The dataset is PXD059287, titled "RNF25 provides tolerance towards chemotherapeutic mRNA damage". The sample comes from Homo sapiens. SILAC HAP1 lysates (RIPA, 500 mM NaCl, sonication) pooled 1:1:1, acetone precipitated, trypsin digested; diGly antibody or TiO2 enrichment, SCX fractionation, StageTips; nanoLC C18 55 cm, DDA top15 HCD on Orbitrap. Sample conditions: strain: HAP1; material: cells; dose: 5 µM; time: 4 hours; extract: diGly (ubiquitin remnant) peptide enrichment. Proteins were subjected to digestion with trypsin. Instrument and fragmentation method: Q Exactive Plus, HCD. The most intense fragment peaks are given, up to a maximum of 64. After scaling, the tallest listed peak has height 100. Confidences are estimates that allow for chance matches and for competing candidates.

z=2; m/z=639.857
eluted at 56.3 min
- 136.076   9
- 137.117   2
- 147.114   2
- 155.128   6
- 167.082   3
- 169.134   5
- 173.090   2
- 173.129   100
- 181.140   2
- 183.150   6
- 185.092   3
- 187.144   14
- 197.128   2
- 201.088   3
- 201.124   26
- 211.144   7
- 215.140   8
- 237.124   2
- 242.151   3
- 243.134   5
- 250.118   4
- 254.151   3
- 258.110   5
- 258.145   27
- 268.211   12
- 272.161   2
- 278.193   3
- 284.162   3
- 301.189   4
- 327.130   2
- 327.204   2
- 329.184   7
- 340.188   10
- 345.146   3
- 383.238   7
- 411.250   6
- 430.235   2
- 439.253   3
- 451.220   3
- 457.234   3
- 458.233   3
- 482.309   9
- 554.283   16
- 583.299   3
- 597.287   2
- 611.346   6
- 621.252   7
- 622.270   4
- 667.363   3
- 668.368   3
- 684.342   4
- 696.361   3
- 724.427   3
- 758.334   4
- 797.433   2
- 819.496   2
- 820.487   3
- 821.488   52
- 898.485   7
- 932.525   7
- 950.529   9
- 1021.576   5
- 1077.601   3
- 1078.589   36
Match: SLGAEPLEVDLK[+8.0142] (prob. 99%)
Modifications: a heavy SILAC label on K12
Chemical formula: C50[13C]6H95N11[15N]2O20
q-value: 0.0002
Protein match: NAD(P) transhydrogenase, mitochondrial (NNT, Q13423)
Position in protein: 268-279
Organism: Homo sapiens
Order not fixed by the main ion series: S1-L2
Marked peaks:
- 136.076   9 = ?
- 137.117   2 = y_1-H2O
- 147.114   2 = ?
- 155.128   6 = y_1
- 167.082   3 = ?
- 169.134   5 = ?
- 173.090   2 = internal-AE-CO
- 173.129   100 = a_2
- 181.140   2 = ?
- 183.150   6 = internal-PL-CO
- 185.092   3 = ?
- 187.144   14 = ?
- 197.128   2 = ?
- 201.088   3 = internal-AE
- 201.124   26 = b_2
- 211.144   7 = internal-PL
- 215.140   8 = internal-LE-CO
- 237.124   2 = ?
- 242.151   3 = internal-LGA
- 243.134   5 = internal-LE
- 250.118   4 = ?
- 254.151   3 = ?
- 258.110   5 = internal-GAE
- 258.145   27 = b_3
- 268.211   12 = y_2
- 272.161   2 = ?
- 278.193   3 = ?
- 284.162   3 = ?
- 301.189   4 = a_4
- 327.130   2 = ?
- 327.204   2 = ?
- 329.184   7 = b_4
- 340.188   10 = internal-EPL
- 345.146   3 = ?
- 383.238   7 = y_3
- 411.250   6 = y_7^2+
- 430.235   2 = ?
- 439.253   3 = internal-PLEV
- 451.220   3 = ?
- 457.234   3 = ?
- 458.233   3 = b_5
- 482.309   9 = y_4
- 554.283   16 = internal-PLEVD
- 583.299   3 = ?
- 597.287   2 = ?
- 611.346   6 = y_5
- 621.252   7 = ?
- 622.270   4 = ?
- 667.363   3 = internal-PLEVDL
- 668.368   3 = b_7
- 684.342   4 = ?
- 696.361   3 = ?
- 724.427   3 = y_6
- 758.334   4 = ?
- 797.433   2 = ?
- 819.496   2 = ?
- 820.487   3 = ?
- 821.488   52 = y_7
- 898.485   7 = ?
- 932.525   7 = y_8-H2O
- 950.529   9 = y_8
- 1021.576   5 = y_9
- 1077.601   3 = ?
- 1078.589   36 = y_10